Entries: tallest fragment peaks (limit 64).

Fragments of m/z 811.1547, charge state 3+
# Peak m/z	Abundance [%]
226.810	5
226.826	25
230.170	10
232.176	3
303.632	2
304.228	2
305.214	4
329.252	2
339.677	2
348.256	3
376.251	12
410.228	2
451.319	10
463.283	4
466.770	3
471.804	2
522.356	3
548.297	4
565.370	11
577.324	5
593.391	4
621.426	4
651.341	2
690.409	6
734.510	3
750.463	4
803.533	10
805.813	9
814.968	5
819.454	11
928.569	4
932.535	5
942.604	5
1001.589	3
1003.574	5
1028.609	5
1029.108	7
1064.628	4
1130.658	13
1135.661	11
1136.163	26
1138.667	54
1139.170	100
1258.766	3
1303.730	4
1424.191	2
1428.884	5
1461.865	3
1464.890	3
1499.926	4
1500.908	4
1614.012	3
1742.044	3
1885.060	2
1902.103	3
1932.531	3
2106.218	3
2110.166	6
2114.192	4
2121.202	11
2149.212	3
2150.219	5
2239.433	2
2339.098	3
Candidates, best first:
- [TMTpro]-ASNLELAGLEGIRPLAAK[TMTpro] - high, 99%
Monoisotopic mass: 2430.4455 Da; Precursor mass error: -1.3 ppm; Cleavages seen: 13 of 17; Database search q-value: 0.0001; Precursor neutral mass: 2430.442 Da
What each peak is: 305.214 intact tag | 348.256 a1 | 376.251 b1 | 451.319 y1 | 463.283 b2 | 471.804 y6-NH3²⁺ | 522.356 y2 | 565.370 y8²⁺ | 577.324 b3 | 593.391 y3 | 690.409 b4 | 750.463 y12²⁺ | 803.533 y5 | 814.968 b13²⁺ | 819.454 b5 | 932.535 b6 | 942.604 y6-NH3 | 1003.574 b7 | 1028.609 y17²⁺ | 1029.108 y17²⁺ iso1 | 1258.766 y9 | 1428.884 y11 | 1499.926 y12 | 1742.044 y14
Probably co-isolated: [TMTpro]-AGDIGAVIGLK[TMTpro]/2 at m/z 811.51, with 548.297 b3 | 621.426 y3 | 734.510 y4 | 1001.589 b8

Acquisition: Protease: trypsin. Measurements were performed with Orbitrap Fusion Lumos as the instrument.